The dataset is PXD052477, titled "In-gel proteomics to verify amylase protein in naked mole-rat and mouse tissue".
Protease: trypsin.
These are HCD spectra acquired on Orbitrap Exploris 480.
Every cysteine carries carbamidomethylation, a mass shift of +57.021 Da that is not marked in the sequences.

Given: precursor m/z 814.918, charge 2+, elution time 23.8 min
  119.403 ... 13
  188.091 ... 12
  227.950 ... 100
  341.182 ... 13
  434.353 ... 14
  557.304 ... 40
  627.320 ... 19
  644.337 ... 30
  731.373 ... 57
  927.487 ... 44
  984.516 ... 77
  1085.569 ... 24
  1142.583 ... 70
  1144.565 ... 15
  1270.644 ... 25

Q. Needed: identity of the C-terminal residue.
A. Arginine, R.

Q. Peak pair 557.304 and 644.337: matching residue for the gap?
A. For a gap of 87.033, the match is serine (S), with residue mass 87.032.

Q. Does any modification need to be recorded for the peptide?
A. No modifications to list.

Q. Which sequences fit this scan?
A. LGSTQGTGPVSSPTSPR (prob. 99%)

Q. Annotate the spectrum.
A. 557.304 (y5), 644.337 (y6), 731.373 (y7), 927.487 (y9), 984.516 (y10), 1085.569 (y11), 1142.583 (y12), 1270.644 (b14), 341.182 (b4-H2O), 627.320 (b7-H2O)

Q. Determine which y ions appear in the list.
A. y5, y6, y7, y9, y10, y11 and y12.

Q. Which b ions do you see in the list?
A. b14.

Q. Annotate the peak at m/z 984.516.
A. Ion y10 is the peak at m/z 984.516: the last 10 residues (GPVSSPTSPR), charge 1+.

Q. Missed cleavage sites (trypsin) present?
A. No, none.